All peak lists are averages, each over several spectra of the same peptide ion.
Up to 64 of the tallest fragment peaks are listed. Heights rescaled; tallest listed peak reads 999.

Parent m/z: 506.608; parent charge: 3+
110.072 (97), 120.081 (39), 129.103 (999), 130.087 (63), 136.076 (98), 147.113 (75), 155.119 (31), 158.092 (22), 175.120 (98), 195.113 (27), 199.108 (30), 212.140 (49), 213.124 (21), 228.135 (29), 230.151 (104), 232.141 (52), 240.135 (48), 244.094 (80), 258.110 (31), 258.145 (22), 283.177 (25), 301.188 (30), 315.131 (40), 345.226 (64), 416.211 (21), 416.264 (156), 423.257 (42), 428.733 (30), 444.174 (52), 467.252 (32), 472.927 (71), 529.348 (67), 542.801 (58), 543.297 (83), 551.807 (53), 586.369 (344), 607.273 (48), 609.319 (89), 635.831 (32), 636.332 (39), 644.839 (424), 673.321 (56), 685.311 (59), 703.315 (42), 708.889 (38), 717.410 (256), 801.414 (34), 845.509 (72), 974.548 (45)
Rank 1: TKADQEKMGLALGR [secure]
Modified residues: none
Formula: C63H112N20O21S
Protein: Elongation factor G (fusA, P0A6M8)
Protein positions: 424-437
Order taken from the database: none
Fragment annotation:
| m/z | ion |
|---|---|
| 158.092 | y1-17 |
| 175.120 | y1 |
| 212.140 | b2-18 |
| 213.124 | b2-17 |
| 230.151 | b2 |
| 232.141 | y2 |
| 240.135 | int(EK-18) |
| 244.094 | int(DQ) |
| 258.110 | int(QE) |
| 258.145 | int(EK) |
| 283.177 | b3-18 |
| 301.188 | b3 |
| 315.131 | int(ADQ) |
| 345.226 | y3 |
| 416.211 | b4 |
| 416.264 | y4 |
| 423.257 | y8(2+) |
| 444.174 | int(ADQE) |
| 472.927 | y13(3+) |
| 529.348 | y5 |
| 542.801 | y10-18(2+) |
| 543.297 | y10-17(2+) |
| 551.807 | y10(2+) |
| 586.369 | y6 |
| 609.319 | y11(2+) |
| 635.831 | y12-18(2+) |
| 636.332 | y12-17(2+) |
| 644.839 | y12(2+) |
| 673.321 | b6 |
| 708.889 | y13(2+) |
| 717.410 | y7 |
| 801.414 | b7 |
| 845.509 | y8 |
| 974.548 | y9 |

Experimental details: Sample species: Escherichia coli. Note that fragmentation was by HCD.